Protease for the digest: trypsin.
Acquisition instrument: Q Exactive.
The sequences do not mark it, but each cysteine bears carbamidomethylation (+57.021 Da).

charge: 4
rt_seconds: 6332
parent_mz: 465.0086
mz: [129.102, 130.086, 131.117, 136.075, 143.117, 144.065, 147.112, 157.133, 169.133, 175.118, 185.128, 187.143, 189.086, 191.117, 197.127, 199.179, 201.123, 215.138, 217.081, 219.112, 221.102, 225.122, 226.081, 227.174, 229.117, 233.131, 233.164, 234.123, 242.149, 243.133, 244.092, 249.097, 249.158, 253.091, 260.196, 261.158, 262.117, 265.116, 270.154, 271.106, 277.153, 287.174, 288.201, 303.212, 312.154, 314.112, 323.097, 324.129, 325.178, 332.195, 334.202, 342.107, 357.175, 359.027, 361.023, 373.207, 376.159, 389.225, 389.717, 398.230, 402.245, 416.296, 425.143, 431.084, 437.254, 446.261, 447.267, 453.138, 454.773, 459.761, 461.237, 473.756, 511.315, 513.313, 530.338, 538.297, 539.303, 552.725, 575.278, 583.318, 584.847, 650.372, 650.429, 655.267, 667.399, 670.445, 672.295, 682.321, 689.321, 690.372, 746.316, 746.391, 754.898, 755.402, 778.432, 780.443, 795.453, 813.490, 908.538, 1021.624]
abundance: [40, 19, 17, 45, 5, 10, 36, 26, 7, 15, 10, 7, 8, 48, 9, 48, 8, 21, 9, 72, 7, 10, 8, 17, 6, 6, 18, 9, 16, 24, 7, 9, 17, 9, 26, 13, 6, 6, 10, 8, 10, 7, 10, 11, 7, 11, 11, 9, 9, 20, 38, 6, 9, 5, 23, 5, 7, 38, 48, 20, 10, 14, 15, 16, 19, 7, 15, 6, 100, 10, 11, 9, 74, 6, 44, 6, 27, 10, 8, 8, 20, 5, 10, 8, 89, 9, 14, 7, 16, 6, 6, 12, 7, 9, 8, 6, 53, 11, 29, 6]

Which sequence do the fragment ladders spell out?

The 4+ precursor at m/z 465.0086 corresponds to a neutral mass of 1856.005 Da.

Beginning at water plus a proton (19.018), read the y ions from the C-terminus:
y1 147.112: +128.094 = K
y2 303.212: +156.100 = R
y3 416.296: +113.084 = L/I
y4 530.338: +114.042 = N
y5 667.399: +137.061 = H
y6 795.453: +128.054 = Q
y7 908.538: +113.085 = L/I
y8 1021.624: +113.086 = L/I
Beyond the last y ion, up to the whole peptide (MH+): 835.39 = an open gap

b series (read from the N-terminus; start 1.007, a proton):
b2 219.112: +218.105 = a gap that fits A + F (order open)
b3 332.195: +113.083 = L/I
b4 461.237: +129.042 = E
b5 575.278: +114.041 = N
b6 689.321: +114.043 = N

Across the two ladders, b 689.321 to the complement of y 1021.624: 147.07 = F

These steps get as far as (218.105 Da)LENNFLLQHNLRK, leaving the gaps open. Leu and Ile weigh the same, so both are written L.

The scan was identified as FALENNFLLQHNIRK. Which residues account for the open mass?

Gap 218.105 -> FA (218.106)
Calculated mass 1856.006 Da; observed 1856.005 Da.

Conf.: 0.99
Peak assignments: 454.773 (y_7(2+)); 667.399 (y_5); 511.315 (y_8(2+)); 219.112 (b_2); 795.453 (y_6); 389.717 (y_6-NH3(2+)); 199.179 (int(LL-CO)); 191.117 (a_2); 530.338 (y_4); 129.102 (y_1-H2O); 334.202 (y_5(2+)); 147.112 (y_1); 908.538 (y_7); 157.133 (int(AL-CO)); 243.133 (int(LE)); 215.138 (int(LE-CO)); 398.230 (y_6(2+)); 332.195 (b_3); 584.847 (y_9(2+)); 130.086 (y_1-NH3); 233.164 (int(FL-CO)); 227.174 (int(LL)); 689.321 (b_6); 242.149 (int(LQ)); 672.295 (b_6-NH3); 416.296 (y_3); 261.158 (int(FL)); 461.237 (b_4); 303.212 (y_2); 185.128 (int(AL)); 225.122 (int(LE-H2O)); 234.123 (int(NF-CO)); 755.402 (y_12-NH3(2+) isotope); 357.175 (int(LEN)); 226.081 (int(EN-H2O)); 575.278 (b_5); 778.432 (y_6-NH3); 376.159 (int(NNF)); 754.898 (y_12-NH3(2+)); 244.092 (int(EN)); 446.261 (y_7-NH3(2+)); 690.372 (y_11-NH3(2+)); 513.313 (y_4-NH3); 1021.624 (y_8); 262.117 (int(NF)); 650.372 (y_5-NH3)